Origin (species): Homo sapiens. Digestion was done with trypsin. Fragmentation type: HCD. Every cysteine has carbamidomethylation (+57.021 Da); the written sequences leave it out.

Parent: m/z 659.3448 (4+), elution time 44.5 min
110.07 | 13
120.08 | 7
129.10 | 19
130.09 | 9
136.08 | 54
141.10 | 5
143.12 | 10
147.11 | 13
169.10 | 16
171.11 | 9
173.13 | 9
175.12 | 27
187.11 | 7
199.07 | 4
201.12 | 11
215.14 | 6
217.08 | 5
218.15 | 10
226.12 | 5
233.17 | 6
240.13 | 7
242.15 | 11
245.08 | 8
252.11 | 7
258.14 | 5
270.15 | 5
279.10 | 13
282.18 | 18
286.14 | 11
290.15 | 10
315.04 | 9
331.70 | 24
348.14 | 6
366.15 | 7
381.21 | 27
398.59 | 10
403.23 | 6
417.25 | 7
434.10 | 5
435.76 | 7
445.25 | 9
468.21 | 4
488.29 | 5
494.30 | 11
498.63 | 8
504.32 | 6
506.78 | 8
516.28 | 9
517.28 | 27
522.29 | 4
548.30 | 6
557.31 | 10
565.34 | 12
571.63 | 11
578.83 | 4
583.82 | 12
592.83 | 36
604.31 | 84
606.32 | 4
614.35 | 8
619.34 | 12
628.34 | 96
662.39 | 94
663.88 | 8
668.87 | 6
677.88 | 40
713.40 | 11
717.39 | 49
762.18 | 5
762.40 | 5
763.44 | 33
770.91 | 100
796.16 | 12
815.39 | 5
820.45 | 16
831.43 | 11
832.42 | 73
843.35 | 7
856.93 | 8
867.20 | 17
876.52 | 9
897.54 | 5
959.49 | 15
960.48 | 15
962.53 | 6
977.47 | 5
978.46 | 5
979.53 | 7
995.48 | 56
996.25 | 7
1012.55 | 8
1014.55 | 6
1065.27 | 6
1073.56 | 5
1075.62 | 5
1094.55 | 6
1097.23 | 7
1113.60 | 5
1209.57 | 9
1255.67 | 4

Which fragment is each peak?
175.12 y(1), 290.15 y(2), 403.23 y(3), 517.28 y(4), 604.31 y(5), 717.39 y(6), 832.42 y(7), 995.48 y(8), 1094.55 y(9), 1209.57 y(10), 242.15 b(2), 897.54 b(9), 1012.55 b(10), 506.78 b(10)²⁺, 1113.60 b(11), 557.31 b(11)²⁺, 592.83 b(12)²⁺, 1255.67 b(13), 628.34 b(13)²⁺, 677.88 b(14)²⁺, 713.40 b(15)²⁺, 770.91 b(16)²⁺, 820.45 b(17)²⁺, 959.49 b(19)²⁺, 815.39 y(7)-NH3, 977.47 y(8)-H2O, 978.46 y(8)-NH3, 548.30 b(11)-H2O²⁺, 583.82 b(12)-H2O²⁺, 619.34 b(13)-H2O²⁺, 668.87 b(14)-H2O²⁺, 762.40 b(16)-NH3²⁺, 143.12 int AV-CO, 171.11 int AV, 173.13 int IS-CO, 199.07 int DT-H2O, 201.12 int IS, 217.08 int DT, 279.10 int YD, 286.14 int VAD, 136.08 Imm-Y

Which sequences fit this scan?
LQKRGTGGVDTAAVADVYDISNIDR
Match confidence: firm

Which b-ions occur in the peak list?
b2, b9, b10, b11, b12, b13, b14, b15, b16, b17 and b19.

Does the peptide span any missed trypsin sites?
Cleavage was missed after K3 and R4, for a total of 2.